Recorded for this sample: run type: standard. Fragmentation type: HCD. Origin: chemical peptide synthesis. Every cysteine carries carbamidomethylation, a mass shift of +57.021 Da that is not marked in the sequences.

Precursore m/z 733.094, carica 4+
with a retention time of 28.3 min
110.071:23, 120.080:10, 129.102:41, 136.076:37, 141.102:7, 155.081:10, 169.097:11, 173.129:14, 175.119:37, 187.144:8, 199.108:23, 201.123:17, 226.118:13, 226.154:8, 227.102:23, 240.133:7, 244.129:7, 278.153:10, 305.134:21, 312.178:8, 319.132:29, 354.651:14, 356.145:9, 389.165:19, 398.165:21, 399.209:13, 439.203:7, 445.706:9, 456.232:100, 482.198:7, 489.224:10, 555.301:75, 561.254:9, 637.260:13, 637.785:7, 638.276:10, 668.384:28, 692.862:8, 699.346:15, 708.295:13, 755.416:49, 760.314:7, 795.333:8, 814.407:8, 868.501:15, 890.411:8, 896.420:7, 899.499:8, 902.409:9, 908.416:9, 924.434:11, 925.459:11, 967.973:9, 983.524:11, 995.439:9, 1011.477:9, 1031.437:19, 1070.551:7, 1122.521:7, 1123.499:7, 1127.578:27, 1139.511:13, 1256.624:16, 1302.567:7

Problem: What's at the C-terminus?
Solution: Arginine, written R.

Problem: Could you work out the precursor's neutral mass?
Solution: The m/z less the proton mass (1.00728), all multiplied by 4, is 2928.347 Da.

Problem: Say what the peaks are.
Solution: 456.232 = y(4); 555.301 = y(5); 755.416 = y(7); 136.076 = Imm-Y; 175.119 = y(1); 319.132 = b(6)²⁺; 668.384 = y(6); 1127.578 = y(11); 199.108 = a(2); 227.102 = b(2); 110.071 = Imm-H; 398.165 = b(8)²⁺; 1031.437 = b(21)²⁺; 389.165 = b(8)-H2O²⁺; 201.123 = int(SL); 1256.624 = y(12); 868.501 = y(8); 354.651 = b(7)²⁺; 173.129 = int(SL-CO); 708.295 = b(7); 399.209 = y(3); 637.260 = b(6); 1139.511 = b(12); 983.524 = y(9); 278.153 = y(5)²⁺; 489.224 = b(10)-H2O²⁺; 967.973 = y(19)²⁺; 1011.477 = y(20)²⁺; 445.706 = b(9)-H2O²⁺; 356.145 = b(3); 995.439 = b(10); 561.254 = b(12)-H2O²⁺; 908.416 = b(9); 312.178 = y(2); 814.407 = y(16)²⁺; 795.333 = b(8); 890.411 = b(9)-H2O; 692.862 = y(13)²⁺; 1070.551 = y(10); 439.203 = y(4)-NH3; 1302.567 = b(13); 244.129 = int(DK)

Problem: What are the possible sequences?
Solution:
* PEEGSHASLSSGYAGDKEGSDISLVGSHR [0.99]

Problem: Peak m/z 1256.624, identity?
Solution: The annotation at m/z 1256.624 is y(12), which stands for the last 12 residues (EGSDISLVGSHR), charge 1+.